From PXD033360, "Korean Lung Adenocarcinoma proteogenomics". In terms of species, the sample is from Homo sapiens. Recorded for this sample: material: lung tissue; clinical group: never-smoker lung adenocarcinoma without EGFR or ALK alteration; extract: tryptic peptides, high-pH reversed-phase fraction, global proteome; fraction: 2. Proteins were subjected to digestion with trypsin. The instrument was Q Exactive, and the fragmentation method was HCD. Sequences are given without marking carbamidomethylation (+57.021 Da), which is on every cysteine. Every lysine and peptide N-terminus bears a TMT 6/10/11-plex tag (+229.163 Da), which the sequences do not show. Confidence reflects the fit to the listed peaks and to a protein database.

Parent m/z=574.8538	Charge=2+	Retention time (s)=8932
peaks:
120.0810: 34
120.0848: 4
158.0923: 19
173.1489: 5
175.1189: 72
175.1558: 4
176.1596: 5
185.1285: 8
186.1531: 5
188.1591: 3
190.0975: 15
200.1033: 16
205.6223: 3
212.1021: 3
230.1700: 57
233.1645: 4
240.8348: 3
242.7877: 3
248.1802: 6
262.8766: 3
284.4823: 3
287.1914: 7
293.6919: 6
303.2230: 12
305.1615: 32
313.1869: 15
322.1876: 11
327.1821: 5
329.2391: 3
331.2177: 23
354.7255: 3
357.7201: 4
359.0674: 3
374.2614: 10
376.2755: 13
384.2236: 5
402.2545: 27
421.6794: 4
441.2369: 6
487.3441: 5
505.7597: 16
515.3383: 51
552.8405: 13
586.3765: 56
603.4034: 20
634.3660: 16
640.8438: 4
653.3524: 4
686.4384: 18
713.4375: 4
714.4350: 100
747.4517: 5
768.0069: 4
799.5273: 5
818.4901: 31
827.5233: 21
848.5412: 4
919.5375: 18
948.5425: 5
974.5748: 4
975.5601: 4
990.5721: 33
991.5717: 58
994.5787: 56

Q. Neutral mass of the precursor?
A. In daltons, 1147.693, from (m/z − 1.00728) × 2.

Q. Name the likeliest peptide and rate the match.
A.
  TALAQIFR [99%]

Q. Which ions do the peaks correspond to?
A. 714.4350 b5+; 175.1189 y1+; 230.1700 tag ion; 586.3765 b4+; 515.3383 b3+; 120.0810 imm F; 305.1615 y2-NH3+; 818.4901 y7+; 402.2545 b2+; 331.2177 b1+; 827.5233 b6+; 158.0923 y1-NH3+; 686.4384 a5+; 200.1033 int AQ; 634.3660 y5+; 313.1869 int LAQ; 303.2230 a1+; 322.1876 y2+; 374.2614 a2+; 185.1285 int AL; 799.5273 a6+; 747.4517 y6+; 384.2236 int ALAQ; 487.3441 a3+